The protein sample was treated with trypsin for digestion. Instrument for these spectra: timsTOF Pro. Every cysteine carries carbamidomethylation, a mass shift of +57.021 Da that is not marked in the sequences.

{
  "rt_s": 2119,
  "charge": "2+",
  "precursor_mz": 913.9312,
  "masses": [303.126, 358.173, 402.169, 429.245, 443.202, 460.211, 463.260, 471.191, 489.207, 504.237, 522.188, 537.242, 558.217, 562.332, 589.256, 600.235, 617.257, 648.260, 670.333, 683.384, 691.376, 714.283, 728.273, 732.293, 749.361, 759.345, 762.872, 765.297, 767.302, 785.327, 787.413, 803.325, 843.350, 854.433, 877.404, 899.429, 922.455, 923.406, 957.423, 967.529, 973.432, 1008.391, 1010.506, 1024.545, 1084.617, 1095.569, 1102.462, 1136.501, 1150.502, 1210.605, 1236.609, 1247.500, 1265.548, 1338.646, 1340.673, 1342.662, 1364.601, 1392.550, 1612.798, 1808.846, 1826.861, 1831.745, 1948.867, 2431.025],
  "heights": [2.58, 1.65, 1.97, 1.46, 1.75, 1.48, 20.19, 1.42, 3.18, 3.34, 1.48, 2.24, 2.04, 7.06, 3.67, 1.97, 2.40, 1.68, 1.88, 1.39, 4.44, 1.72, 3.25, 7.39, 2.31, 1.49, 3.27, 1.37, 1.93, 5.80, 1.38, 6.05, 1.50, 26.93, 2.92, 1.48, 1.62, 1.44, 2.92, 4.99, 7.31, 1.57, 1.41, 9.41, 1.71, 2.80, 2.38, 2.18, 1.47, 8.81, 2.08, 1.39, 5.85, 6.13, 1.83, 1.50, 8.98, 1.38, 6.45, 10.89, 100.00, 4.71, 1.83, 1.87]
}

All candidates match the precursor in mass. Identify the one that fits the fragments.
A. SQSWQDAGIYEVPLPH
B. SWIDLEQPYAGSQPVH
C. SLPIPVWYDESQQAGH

Result: A, SQSWQDAGIYEVPLPH. Counting the matched b and y ions gives 19 for A, 0 for B and 0 for C.

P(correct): 99%
Peak assignments: [(303.126, "b3"), (463.260, "y4"), (471.191, "b4-H2O"), (489.207, "b4"), (562.332, "y5"), (600.235, "b5-NH3"), (617.257, "b5"), (691.376, "y6"), (714.283, "b6-H2O"), (732.293, "b6"), (762.872, "y13 2+"), (785.327, "b7-H2O"), (803.325, "b7"), (854.433, "y7"), (967.529, "y8"), (973.432, "b9"), (1024.545, "y9"), (1095.569, "y10"), (1136.501, "b10"), (1210.605, "y11"), (1265.548, "b11"), (1338.646, "y12"), (1364.601, "b12"), (1826.861, "parent")]